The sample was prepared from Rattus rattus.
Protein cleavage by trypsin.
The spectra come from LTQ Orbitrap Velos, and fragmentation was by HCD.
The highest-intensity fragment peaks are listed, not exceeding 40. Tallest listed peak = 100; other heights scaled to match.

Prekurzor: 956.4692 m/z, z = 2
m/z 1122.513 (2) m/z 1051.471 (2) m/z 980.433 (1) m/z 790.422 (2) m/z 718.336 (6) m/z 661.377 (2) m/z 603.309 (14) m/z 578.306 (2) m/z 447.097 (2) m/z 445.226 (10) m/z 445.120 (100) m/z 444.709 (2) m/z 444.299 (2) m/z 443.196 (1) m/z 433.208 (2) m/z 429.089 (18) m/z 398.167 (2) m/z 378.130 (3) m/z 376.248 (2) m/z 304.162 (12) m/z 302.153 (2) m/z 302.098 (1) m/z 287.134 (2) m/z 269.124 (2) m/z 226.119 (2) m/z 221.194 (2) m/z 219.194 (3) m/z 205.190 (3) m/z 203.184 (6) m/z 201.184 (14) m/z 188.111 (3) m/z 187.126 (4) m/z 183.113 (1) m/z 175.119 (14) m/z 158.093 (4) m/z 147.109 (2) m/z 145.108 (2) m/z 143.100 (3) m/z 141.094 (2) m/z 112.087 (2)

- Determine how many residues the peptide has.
  14 residues.

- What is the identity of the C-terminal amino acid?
  Arginine, i.e. R.

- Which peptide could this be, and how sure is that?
  1. (ac)-ADK(itraq8)EAAFDDAVEER, confident, 99%

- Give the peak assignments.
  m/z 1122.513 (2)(y10+) m/z 1051.471 (2)(y9+) m/z 980.433 (1)(y8+) m/z 790.422 (2)(b4+) m/z 718.336 (6)(y6+) m/z 661.377 (2)(b3+) m/z 603.309 (14)(y5+) m/z 578.306 (2)(?) m/z 447.097 (2)(?) m/z 445.226 (10)(?) m/z 445.120 (100)(?) m/z 444.709 (2)(?) m/z 444.299 (2)(?) m/z 443.196 (1)(?) m/z 433.208 (2)(y3+) m/z 429.089 (18)(?) m/z 398.167 (2)(?) m/z 378.130 (3)(FDD internal) m/z 376.248 (2)(?) m/z 304.162 (12)(y2+) m/z 302.153 (2)(?) m/z 302.098 (1)(DDA internal) m/z 287.134 (2)(y2-NH3+) m/z 269.124 (2)(?) m/z 226.119 (2)(?) m/z 221.194 (2)(?) m/z 219.194 (3)(?) m/z 205.190 (3)(?) m/z 203.184 (6)(?) m/z 201.184 (14)(?) m/z 188.111 (3)(?) m/z 187.126 (4)(?) m/z 183.113 (1)(?) m/z 175.119 (14)(y1+) m/z 158.093 (4)(y1-NH3+) m/z 147.109 (2)(?) m/z 145.108 (2)(?) m/z 143.100 (3)(?) m/z 141.094 (2)(?) m/z 112.087 (2)(imm R-NH3)

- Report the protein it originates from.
  RB binding protein 4, chromatin remodeling factor (Rbbp7, A0A8I6AQI0, Rattus norvegicus), residues 2 to 15.

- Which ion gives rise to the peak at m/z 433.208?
  m/z 433.208 is labelled y3+, which refers to the last 3 residues (EER), charge 1+.